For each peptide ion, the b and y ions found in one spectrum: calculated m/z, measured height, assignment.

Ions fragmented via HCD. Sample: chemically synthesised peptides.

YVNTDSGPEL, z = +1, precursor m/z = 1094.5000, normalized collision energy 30
```
358.197 : 100 <y3>
415.219 : 40 <y4>
263.139 : 33 <b2>
377.182 : 24 <b3>
502.251 : 24 <y5>
593.257 : 19 <b5>
478.230 : 13 <b4>
617.278 : 13 <y6>
832.368 : 11 <y8>
680.289 : 9 <b6>
737.310 : 8 <b7>
261.145 : 6 <y2>
718.325 : 6 <y7>
963.405 : 6 <b9>
```

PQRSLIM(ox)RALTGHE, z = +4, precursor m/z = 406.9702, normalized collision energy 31
```
509.940 : 100 <y13^3>
148.060 : 91 <y1>
582.336 : 46 <b5>
670.877 : 46 <b12^2>
285.119 : 26 <y2>
467.254 : 24 <y12^3>
291.672 : 20 <b5^2>
465.727 : 20 <y8^2>
235.130 : 17 <b4^2>
443.188 : 17 <y4>
447.587 : 15 <b12^3>
522.269 : 15 <y9^2>
342.141 : 13 <y3>
348.214 : 13 <b6^2>
469.252 : 13 <b4>
191.614 : 11 <b3^2>
226.119 : 11 <b2>
382.220 : 11 <b3>
591.842 : 11 <b10^2>
695.420 : 11 <b6>
357.203 : 9 <b9^3>
333.524 : 7 <b8^3>
394.897 : 7 <b10^3>
535.300 : 7 <b9^2>
556.273 : 7 <y5>
627.310 : 7 <y6>
642.366 : 7 <b11^2>
493.273 : 4 <b13^3>
```

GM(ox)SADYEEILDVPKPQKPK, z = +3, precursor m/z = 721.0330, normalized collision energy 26
```
979.017 : 100 <y17^2>
899.983 : 42 <y15^2>
205.064 : 26 <b2>
935.501 : 25 <y16^2>
760.938 : 24 <y13^2>
842.469 : 24 <y14^2>
822.520 : 17 <y7>
921.588 : 10 <y8>
244.166 : 9 <y2>
292.096 : 9 <b3>
597.372 : 9 <y5>
696.417 : 9 <y12^2>
1036.615 : 8 <y9>
1149.699 : 6 <y10>
461.298 : 5 <y8^2>
363.133 : 2 <b4>
411.763 : 2 <y7^2>
575.353 : 2 <y10^2>
631.895 : 2 <y11^2>
```

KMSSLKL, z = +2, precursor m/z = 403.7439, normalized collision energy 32
```
260.197 : 100 <y2>
132.102 : 65 <y1>
678.385 : 65 <y6>
547.345 : 35 <y5>
547.291 : 29 <b5>
675.386 : 24 <b6>
260.143 : 18 <b2>
373.281 : 18 <y3>
434.207 : 12 <b4>
460.313 : 12 <y4>
```

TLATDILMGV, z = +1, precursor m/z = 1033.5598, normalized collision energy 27
```
615.335 : 100 <b6>
728.419 : 79 <b7>
502.251 : 54 <b5>
859.459 : 43 <b8>
916.481 : 17 <b9>
215.139 : 9 <b2>
286.176 : 9 <b3>
306.148 : 8 <y3>
419.232 : 7 <y4>
387.224 : 6 <b4>
532.316 : 5 <y5>
748.391 : 4 <y7>
819.428 : 4 <y8>
647.343 : 2 <y6>
```

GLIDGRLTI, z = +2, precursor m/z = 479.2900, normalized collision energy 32
```
674.383 : 100 <y6>
787.467 : 50 <y7>
559.356 : 40 <y5>
171.113 : 13 <b2>
132.102 : 5 <y1>
233.150 : 4 <y2>
394.237 : 3 <y7^2>
612.346 : 3 <b6>
826.478 : 3 <b8>
284.197 : 2 <b3>
725.430 : 2 <b7>
```

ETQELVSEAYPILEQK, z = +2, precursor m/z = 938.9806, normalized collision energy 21
```
1177.610 : 100 <y10>
727.435 : 57 <y6>
1276.678 : 48 <y11>
700.351 : 37 <b6>
1150.526 : 35 <b10>
961.535 : 32 <y8>
890.498 : 30 <y7>
601.283 : 25 <b5>
987.463 : 19 <b9>
1090.578 : 19 <y9>
1389.762 : 15 <y12>
488.199 : 12 <b4>
517.298 : 11 <y4>
916.426 : 11 <b8>
404.214 : 9 <y3>
359.156 : 8 <b3>
787.383 : 7 <b7>
```